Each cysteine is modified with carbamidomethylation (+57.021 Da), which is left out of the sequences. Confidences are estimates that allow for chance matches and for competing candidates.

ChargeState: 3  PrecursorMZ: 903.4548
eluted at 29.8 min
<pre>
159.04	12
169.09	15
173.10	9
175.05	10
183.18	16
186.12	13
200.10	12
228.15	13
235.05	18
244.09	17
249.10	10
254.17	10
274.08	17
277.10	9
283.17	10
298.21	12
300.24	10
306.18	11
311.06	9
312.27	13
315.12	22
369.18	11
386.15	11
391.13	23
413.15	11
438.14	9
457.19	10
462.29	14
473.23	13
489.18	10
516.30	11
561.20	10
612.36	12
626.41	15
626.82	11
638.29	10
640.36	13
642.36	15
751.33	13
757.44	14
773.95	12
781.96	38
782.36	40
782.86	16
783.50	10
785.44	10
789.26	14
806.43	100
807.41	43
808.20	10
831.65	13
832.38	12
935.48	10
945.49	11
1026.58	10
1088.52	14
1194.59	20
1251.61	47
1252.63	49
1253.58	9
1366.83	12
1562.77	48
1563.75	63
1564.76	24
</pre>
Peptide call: LSADQAAYINVPVDGPYKPAHYRY
Estimated confidence: 0.90
Modified residues: none
Elemental formula: C125H182N32O36
Theoretical neutral mass: 2707.3395 Da
Precursor mass error: +1.2 ppm
Matched intensity: 39%
Backbone bonds with an ion: 8 of 23
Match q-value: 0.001
Protein: Adenosylhomocysteinase (CHLRE_03g204250v5, A8IXE0)
Matched peaks:
<pre>
159.04	12 <unassigned>
169.09	15 <unassigned>
173.10	9 <a2>
175.05	10 <unassigned>
183.18	16 <b2-H2O>
186.12	13 <unassigned>
200.10	12 <unassigned>
228.15	13 <unassigned>
235.05	18 <unassigned>
244.09	17 <a3>
249.10	10 <unassigned>
254.17	10 <b3-H2O>
274.08	17 <unassigned>
277.10	9 <unassigned>
283.17	10 <unassigned>
298.21	12 <unassigned>
300.24	10 <unassigned>
306.18	11 <unassigned>
311.06	9 <unassigned>
312.27	13 <unassigned>
315.12	22 <unassigned>
369.18	11 <b4-H2O>
386.15	11 <unassigned>
391.13	23 <unassigned>
413.15	11 <unassigned>
438.14	9 <unassigned>
457.19	10 <unassigned>
462.29	14 <unassigned>
473.23	13 <unassigned>
489.18	10 <unassigned>
516.30	11 <unassigned>
561.20	10 <unassigned>
612.36	12 <unassigned>
626.41	15 <y10++>
626.82	11 <unassigned>
638.29	10 <y4>
640.36	13 <b7-NH3>
642.36	15 <unassigned>
751.33	13 <unassigned>
757.44	14 <unassigned>
773.95	12 <unassigned>
781.96	38 <unassigned>
782.36	40 <y13++>
782.86	16 <unassigned>
783.50	10 <unassigned>
785.44	10 <unassigned>
789.26	14 <y6-NH3>
806.43	100 <y6>
807.41	43 <y6 iso1>
808.20	10 <unassigned>
831.65	13 <y14++>
832.38	12 <unassigned>
935.48	10 <unassigned>
945.49	11 <unassigned>
1026.58	10 <y17++>
1088.52	14 <unassigned>
1194.59	20 <y9>
1251.61	47 <y10>
1252.63	49 <unassigned>
1253.58	9 <unassigned>
1366.83	12 <y11>
1562.77	48 <y13>
1563.75	63 <unassigned>
1564.76	24 <unassigned>
</pre>

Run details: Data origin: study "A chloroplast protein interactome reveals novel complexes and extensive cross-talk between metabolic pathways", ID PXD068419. The origin of the sample is Chlamydomonas reinhardtii. Sample details: material: cells; genotype: expressing Venus-3xFLAG-tagged chloroplast protein; treatment: anti-FLAG affinity purification; medium: TP medium, air bubbling, 150 umol photons m-2 s-1 light; extract: FLAG pull-down eluate, in-gel tryptic digest. The peptides result from digestion with trypsin. The peptides were measured on Orbitrap Fusion Lumos. Fragments were measured at unit resolution, so match them within 0.5 m/z.